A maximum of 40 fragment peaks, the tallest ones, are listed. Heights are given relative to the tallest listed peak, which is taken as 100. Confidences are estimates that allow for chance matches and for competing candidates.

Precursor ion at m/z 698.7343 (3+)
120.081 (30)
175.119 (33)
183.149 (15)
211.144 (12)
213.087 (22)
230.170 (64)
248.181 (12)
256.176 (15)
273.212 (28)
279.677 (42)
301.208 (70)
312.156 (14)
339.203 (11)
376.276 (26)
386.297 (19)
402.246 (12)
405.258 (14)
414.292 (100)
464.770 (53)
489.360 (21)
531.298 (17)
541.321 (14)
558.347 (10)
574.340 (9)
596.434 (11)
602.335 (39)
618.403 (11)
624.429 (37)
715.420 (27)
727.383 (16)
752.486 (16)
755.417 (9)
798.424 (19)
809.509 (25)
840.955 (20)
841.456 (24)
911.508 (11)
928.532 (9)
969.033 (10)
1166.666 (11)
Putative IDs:
1) [TMT6plex]-ALPLQGLEDLAADRINR [99%]
Mods: a TMT 6/10/11-plex tag on the N-terminus
Error: +0.7 ppm
Intensity explained: 71%
Source protein: Microtubule-actin cross-linking factor 1, isoforms 1/2/3/4/5 (MACF1, Q9UPN3)
Species: Homo sapiens
Precursor neutral mass: 2093.181 Da
Specificity: one end was not made by the enzyme
Ion assignments:
y1 175.119
int LP-CO 183.149
int LP 211.144
tag ion 230.170
a1 273.212
y4++ 279.677
b1 301.208
int PLQ 339.203
a2 386.297
y3 402.246
b2 414.292
y8++ 464.770
y4-NH3 541.321
y4 558.347
a4 596.434
b4 624.429
y6-NH3 727.383
b5 752.486
y7-NH3 798.424
b6 809.509
y15++ 840.955
y15++ M+1 841.456
y8-NH3 911.508
y8 928.532
b9 1166.666

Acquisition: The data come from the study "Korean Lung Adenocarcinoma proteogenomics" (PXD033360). Sample origin: Homo sapiens. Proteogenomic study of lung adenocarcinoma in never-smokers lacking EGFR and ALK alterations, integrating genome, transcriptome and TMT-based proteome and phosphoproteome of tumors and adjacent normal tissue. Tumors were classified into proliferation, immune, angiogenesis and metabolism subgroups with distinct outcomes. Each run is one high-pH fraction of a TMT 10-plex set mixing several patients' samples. Conditions of this sample: material: lung tissue; clinical group: never-smoker lung adenocarcinoma without EGFR or ALK alteration; extract: tryptic peptides, high-pH reversed-phase fraction, global proteome; fraction: 4. Digested with trypsin. The spectra come from Q Exactive, and fragmentation was by HCD.